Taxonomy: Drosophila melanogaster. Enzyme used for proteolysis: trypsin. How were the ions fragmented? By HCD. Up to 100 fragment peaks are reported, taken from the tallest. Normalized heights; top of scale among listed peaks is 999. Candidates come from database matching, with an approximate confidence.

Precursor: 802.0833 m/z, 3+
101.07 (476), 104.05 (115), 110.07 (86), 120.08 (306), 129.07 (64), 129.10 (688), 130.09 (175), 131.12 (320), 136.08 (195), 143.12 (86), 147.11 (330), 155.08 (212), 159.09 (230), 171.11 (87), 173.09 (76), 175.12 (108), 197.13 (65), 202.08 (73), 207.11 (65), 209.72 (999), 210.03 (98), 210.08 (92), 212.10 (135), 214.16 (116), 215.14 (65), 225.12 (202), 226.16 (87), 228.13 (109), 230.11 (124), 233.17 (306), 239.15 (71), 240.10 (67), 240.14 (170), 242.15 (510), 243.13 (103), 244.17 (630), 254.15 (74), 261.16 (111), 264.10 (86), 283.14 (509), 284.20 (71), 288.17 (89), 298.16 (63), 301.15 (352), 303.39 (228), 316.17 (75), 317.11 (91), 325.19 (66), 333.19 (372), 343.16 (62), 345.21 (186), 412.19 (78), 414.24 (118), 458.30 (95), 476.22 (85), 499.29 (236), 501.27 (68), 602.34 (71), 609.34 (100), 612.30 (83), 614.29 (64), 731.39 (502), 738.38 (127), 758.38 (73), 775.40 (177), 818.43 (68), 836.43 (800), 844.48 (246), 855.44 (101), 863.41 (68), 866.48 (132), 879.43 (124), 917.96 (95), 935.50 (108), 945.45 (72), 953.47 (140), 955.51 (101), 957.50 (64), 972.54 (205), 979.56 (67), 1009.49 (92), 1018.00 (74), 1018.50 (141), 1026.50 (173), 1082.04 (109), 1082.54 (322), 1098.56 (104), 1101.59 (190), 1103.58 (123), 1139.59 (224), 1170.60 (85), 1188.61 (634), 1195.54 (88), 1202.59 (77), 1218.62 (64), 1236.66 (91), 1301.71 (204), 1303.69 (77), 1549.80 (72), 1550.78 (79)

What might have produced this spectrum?
- LQKEAGNNPSEEQLKEYIWK - 0.99

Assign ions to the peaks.
101.07 is imm(Q), 129.10 is y1-18, 130.09 is y1-17, 136.08 is imm(Y), 147.11 is y1, 159.09 is imm(W), 214.16 is a2, 225.12 is b2-17, 242.15 is b2, 316.17 is y2-17, 333.19 is y2, 499.29 is b4, 609.34 is y4, 738.38 is y5, 775.40 is y12(2+), 855.44 is b8, 866.48 is y6, 917.96 is y15(2+), 953.47 is y16(2+), 979.56 is y7, 1009.49 is y17-17(2+), 1018.00 is y17(2+), 1082.04 is y18(2+), 1236.66 is y9, 1549.80 is y12
Likely co-fragmented peptide: ATQLSEQLGSELTPK (2+, m/z 801.43): 173.09 is b2, 244.17 is y2, 301.15 is b3, 345.21 is y3, 414.24 is b4, 458.30 is y4, 501.27 is b5, 731.39 is y7, 844.48 is y8, 972.54 is y9, 1101.59 is y10, 1188.61 is y11, 1301.71 is y12